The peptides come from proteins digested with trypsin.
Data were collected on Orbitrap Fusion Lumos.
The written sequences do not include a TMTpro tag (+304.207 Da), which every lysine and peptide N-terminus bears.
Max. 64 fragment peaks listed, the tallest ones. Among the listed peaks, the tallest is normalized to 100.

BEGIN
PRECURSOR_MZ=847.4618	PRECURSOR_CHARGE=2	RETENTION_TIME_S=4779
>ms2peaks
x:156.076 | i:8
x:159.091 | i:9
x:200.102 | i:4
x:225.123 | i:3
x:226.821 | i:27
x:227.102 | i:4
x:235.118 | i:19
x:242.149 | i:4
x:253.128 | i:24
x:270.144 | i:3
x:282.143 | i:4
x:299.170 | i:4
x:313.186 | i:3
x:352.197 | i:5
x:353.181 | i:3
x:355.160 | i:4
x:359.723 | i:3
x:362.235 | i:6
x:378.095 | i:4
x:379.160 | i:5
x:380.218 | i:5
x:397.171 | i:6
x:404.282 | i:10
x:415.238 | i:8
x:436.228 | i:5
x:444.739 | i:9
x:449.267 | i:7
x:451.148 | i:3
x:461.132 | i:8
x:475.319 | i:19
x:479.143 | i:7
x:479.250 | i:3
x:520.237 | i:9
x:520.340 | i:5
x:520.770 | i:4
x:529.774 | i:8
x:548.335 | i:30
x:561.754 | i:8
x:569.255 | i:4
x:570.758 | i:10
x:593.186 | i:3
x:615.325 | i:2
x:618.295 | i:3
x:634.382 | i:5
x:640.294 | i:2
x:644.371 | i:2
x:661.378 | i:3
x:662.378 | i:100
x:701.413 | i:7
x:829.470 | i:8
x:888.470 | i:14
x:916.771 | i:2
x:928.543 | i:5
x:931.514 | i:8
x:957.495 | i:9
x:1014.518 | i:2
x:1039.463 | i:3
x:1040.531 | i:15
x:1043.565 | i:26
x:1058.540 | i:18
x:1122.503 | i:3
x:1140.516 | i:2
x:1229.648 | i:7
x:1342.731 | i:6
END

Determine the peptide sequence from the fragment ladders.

From precursor m/z 847.4618 and charge 2+, the neutral mass comes to 1692.909 Da.

The y ladder begins at 19.018 (water plus a proton) and is read from the C-terminus:
y1 156.076: +137.058 = H
y2 253.128: +97.052 = P
y3 352.197: +99.069 = V
Last y ion to whole peptide (MH+): 1341.72 = a gap of unknown composition

b ladder, starting at 1.007 for a proton, read from the N-terminus:
b1 404.282: +403.275 = V with the terminal +304.21
b2 475.319: +71.037 = A
b4 701.413: +226.094 = a gap that could be E + P
b5 829.470: +128.057 = Q
b6 928.543: +99.073 = V
b7 1043.565: +115.022 = D
b8 1229.648: +186.083 = W
b9 1342.731: +113.083 = L/I
Last b ion to MH+ minus water: 333.17 = a gap of unknown composition

The steps fix VA(226.094 Da)QVDWLVPH, where a mass stands for residues that they leave open. L = Leu or Ile.

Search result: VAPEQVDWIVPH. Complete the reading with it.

226.094 = PE (calculated 226.095)
Total: 1692.916 Da calculated, 1692.909 Da from the precursor.

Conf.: confident
Matched peaks: 156.076 is y1, 159.091 is immonium W, 235.118 is y2-H2O, 253.128 is y2, 352.197 is y3, 355.160 is int. PEQ, 404.282 is b1, 475.319 is b2, 569.255 is int. PEQVD, 701.413 is b4, 829.470 is b5, 928.543 is b6, 1043.565 is b7, 1229.648 is b8, 1342.731 is b9